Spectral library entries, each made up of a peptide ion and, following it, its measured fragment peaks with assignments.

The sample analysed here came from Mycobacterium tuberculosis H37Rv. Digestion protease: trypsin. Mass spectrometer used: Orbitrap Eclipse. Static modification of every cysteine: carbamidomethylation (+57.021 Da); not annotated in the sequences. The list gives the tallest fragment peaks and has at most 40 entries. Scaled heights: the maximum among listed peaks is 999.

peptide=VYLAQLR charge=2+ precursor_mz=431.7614
110.072;54
120.081;121
127.076;42
127.087;146
128.071;516
129.102;133
130.086;70
136.076;723 "Y immonium"
145.098;39
147.113;76
157.134;71 "int LA-CO"
158.093;101 "y(1)-NH3"
159.113;65
171.113;85
175.119;459 "y(1)"
177.067;58
181.654;47
185.129;56 "int LA"
187.109;40
199.181;92
226.119;46
229.130;149
233.167;40
235.145;541 "a(2)"
240.138;58
243.135;102
246.157;224
249.160;98
258.150;61
261.158;46
263.140;122 "b(2)"
271.178;58 "y(2)-NH3"
290.162;39
313.188;94 "int LAQ"
330.192;82
416.263;76 "y(3)"
487.301;479 "y(4)"
600.384;999 "y(5)"
603.314;41
763.446;339 "y(6)"
Conf.: very strong